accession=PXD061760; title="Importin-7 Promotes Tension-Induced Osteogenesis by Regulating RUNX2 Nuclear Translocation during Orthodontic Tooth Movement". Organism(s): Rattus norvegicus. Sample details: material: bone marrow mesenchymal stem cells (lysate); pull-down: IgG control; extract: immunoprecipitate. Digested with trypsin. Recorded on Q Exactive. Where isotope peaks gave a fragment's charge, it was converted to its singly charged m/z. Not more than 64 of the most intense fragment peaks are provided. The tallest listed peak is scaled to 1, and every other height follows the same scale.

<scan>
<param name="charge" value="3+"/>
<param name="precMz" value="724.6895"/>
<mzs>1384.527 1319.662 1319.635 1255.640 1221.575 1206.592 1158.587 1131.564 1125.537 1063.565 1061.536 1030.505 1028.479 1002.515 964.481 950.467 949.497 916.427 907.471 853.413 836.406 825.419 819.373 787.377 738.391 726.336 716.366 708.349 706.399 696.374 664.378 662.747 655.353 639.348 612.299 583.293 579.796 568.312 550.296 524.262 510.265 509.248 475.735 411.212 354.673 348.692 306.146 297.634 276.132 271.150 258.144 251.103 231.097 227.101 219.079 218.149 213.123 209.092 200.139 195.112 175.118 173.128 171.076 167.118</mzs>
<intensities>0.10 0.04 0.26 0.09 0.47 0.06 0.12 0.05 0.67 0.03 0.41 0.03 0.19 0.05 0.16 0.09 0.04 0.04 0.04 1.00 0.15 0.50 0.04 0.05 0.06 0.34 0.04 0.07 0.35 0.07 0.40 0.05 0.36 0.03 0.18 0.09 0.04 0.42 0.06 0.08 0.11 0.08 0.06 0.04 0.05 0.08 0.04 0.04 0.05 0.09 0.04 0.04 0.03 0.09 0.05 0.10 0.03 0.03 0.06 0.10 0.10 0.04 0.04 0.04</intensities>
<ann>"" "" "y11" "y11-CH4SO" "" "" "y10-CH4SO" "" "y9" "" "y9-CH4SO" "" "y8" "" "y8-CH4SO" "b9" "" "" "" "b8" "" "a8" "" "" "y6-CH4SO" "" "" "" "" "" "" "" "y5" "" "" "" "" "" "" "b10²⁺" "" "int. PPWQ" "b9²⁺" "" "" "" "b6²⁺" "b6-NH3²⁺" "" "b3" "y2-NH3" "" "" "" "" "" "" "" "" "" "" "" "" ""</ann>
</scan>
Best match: GGRPNEIEPPPPEM(ox)PPWQK (very likely)
Calculated mass: 2171.0470 Da; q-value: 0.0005; Measured neutral mass: 2171.047 Da; Order not shown by the fragments: G1-R3, P4-E6, I7-E8, P12-M14, P15-K19